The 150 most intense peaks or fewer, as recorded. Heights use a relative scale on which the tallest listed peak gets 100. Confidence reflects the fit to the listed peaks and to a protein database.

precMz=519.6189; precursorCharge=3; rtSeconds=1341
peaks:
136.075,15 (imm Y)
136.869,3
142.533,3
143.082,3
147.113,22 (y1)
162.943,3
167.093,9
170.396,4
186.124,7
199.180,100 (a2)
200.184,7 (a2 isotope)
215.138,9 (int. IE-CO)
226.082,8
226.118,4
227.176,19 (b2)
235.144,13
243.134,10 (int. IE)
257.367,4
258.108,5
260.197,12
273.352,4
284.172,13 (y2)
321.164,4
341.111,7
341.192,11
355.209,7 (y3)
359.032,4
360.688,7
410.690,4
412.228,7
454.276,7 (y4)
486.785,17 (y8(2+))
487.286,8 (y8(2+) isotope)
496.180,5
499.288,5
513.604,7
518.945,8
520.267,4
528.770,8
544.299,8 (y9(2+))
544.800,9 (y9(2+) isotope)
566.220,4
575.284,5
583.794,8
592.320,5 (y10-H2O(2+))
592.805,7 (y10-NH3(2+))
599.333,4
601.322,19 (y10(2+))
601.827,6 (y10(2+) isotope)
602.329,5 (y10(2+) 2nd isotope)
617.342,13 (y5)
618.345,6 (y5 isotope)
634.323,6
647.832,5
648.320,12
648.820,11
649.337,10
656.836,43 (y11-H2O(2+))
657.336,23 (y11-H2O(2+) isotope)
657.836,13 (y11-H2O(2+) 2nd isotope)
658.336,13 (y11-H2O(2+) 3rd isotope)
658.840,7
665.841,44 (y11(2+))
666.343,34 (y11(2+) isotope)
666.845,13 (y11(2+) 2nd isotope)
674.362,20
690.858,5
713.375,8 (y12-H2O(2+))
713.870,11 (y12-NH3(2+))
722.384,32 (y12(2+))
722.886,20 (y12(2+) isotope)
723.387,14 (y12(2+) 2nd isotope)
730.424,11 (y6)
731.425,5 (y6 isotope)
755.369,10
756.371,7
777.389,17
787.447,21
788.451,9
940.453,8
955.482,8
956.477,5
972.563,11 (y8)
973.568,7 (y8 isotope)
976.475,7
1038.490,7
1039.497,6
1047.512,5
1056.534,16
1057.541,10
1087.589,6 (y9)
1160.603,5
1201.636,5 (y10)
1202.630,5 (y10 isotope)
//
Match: IIENDGK[+57.0215]LYVAHK
ID confidence: 0.65
Other possibilities: anything else (0.35)

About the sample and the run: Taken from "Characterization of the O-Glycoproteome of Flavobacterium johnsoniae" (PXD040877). Biological source: Flavobacterium johnsoniae UW101. Sample details: strain: UW101; extract: SDS-PAGE gel bands, trypsin digest. Digestion: trypsin. Run on Orbitrap Fusion Lumos.